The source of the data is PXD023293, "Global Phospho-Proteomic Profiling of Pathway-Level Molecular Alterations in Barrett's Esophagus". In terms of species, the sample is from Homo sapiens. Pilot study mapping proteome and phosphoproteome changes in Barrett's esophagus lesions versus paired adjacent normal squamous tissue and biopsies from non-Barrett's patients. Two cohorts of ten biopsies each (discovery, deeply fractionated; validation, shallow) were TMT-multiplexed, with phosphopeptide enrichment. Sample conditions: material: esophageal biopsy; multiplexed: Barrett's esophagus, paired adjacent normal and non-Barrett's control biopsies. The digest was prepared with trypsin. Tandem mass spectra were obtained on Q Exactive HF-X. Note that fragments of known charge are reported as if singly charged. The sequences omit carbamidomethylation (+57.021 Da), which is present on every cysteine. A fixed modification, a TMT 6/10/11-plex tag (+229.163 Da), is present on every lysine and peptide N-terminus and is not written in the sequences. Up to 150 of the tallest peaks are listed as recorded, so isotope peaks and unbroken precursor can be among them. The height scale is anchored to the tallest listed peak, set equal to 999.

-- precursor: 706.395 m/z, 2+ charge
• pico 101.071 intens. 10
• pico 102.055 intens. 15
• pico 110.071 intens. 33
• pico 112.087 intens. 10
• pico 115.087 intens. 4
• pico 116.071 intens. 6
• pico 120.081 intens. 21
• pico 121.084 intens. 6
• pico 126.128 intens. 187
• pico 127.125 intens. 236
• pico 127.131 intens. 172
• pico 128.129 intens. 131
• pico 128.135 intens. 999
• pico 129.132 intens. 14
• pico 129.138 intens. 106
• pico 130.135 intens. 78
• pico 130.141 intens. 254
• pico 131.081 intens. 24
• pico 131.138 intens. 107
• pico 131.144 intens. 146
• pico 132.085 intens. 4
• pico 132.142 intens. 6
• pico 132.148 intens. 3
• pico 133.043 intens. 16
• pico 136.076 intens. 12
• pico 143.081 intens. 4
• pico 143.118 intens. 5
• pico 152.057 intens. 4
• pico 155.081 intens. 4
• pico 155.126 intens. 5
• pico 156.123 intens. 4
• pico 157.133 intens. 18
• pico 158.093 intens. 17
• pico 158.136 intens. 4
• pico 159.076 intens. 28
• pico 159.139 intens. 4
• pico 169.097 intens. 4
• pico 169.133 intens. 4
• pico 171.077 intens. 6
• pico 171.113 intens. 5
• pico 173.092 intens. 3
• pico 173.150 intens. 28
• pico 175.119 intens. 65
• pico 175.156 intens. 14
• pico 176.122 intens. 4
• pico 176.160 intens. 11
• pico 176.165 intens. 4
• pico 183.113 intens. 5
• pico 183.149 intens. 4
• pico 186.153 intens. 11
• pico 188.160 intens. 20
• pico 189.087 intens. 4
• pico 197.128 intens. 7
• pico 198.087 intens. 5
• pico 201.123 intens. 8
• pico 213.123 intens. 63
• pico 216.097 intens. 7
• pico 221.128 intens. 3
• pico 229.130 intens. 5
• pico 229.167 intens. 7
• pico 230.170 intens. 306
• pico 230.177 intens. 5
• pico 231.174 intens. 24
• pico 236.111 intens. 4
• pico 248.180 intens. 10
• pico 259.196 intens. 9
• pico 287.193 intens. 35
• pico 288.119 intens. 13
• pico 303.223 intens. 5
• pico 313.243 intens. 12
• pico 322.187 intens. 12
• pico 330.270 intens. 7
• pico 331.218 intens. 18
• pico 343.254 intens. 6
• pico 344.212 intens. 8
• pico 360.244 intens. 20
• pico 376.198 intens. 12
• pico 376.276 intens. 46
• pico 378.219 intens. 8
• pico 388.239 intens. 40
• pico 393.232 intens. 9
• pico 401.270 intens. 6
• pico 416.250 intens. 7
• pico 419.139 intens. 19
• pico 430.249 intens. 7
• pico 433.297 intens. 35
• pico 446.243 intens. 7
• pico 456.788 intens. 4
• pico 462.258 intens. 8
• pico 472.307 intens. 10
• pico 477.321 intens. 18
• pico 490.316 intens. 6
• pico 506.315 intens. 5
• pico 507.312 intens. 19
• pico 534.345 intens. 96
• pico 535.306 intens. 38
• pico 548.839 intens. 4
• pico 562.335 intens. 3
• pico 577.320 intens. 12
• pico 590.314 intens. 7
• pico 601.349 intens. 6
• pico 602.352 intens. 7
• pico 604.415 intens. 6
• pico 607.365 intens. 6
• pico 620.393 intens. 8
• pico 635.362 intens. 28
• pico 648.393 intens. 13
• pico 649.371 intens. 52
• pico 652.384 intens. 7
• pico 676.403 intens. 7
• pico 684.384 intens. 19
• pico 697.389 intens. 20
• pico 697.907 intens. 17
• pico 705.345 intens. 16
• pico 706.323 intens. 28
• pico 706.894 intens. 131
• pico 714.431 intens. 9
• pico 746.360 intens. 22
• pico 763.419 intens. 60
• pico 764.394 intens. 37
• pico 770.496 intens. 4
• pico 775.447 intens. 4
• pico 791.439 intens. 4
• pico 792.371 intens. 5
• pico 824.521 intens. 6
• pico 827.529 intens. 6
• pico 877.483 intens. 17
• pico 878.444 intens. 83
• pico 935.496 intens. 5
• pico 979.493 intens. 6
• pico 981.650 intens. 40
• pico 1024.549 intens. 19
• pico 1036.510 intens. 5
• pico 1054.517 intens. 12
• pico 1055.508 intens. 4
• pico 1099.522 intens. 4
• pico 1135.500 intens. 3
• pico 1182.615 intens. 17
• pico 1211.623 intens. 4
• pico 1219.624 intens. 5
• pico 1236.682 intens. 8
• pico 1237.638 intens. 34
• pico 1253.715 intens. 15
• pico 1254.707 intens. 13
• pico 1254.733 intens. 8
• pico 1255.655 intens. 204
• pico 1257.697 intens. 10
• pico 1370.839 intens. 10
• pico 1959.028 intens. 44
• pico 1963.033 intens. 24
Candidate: GTFLDDTGK (0.99)
PTMs: only the fixed ones
Elemental formula: C57[13C]8H104N12[15N]2O20
Bonds covered: 8 of 8
Source protein: Mucin-5AC (MUC5AC, P98088)
Order not shown by the fragments: none
Peak annotations: 376.276 y1; 433.297 y2; 534.345 y3; 649.371 y4; 764.394 y5; 877.483 y6; 1024.549 y7; 287.193 b1; 388.239 b2; 535.306 b3; 648.393 b4; 763.419 b5; 878.444 b6; 979.493 b7; 1036.510 b8; 259.196 a1; 360.244 a2; 507.312 a3; 620.393 a4; 697.389 precursor-H2O++; 120.081 imm(F); 230.170 intact tag; 126.128 reporter; 127.125 reporter; 127.131 reporter; 128.129 reporter; 128.135 reporter; 129.132 reporter; 129.138 reporter; 130.135 reporter; 130.141 reporter; 131.138 reporter; 131.144 reporter; 121.084 imm(F) M+1; 132.142 reporter M+1; 132.148 reporter M+1; 231.174 intact tag M+1